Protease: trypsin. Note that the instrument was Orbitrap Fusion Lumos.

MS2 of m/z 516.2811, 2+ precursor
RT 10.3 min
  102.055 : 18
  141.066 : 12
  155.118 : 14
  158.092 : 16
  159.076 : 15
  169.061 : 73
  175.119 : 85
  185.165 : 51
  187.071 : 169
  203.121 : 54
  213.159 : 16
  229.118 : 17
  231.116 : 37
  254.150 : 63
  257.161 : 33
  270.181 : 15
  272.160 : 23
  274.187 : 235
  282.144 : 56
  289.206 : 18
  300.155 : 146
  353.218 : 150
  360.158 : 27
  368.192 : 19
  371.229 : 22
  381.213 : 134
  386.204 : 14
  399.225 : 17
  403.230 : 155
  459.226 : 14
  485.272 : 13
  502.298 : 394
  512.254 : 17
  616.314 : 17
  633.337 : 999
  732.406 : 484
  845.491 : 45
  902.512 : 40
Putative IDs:
- EGLVMVEVR (99%)
Molecular formula: C44H78N12O14S
Calculated monoisotopic mass: 1030.5481 Da
Cleavages seen: 8 of 8
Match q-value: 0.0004
Measured neutral mass: 1030.548 Da
Residues whose order the peaks leave open: none
Assignments: {"y1": 175.119, "y2": 274.187, "y3": 403.230, "y4": 502.298, "y5": 633.337, "y6": 732.406, "y7": 845.491, "y8": 902.512, "b2": 187.071, "b3": 300.155, "b4": 399.225, "y1-NH3": 158.092, "y2-NH3": 257.161, "y3-NH3": 386.204, "y4-NH3": 485.272, "y5-NH3": 616.314, "b2-H2O": 169.061, "b3-H2O": 282.144, "b4-H2O": 381.213, "b5-H2O": 512.254, "a1": 102.055, "a2": 159.076, "a3": 272.160, "a4": 371.229, "int LV-CO": 185.165, "int VM-CO": 203.121, "int LV": 213.159, "int VE": 229.118, "int VM": 231.116, "int GLV": 270.181, "int MVE": 360.158, "int VMVE": 459.226}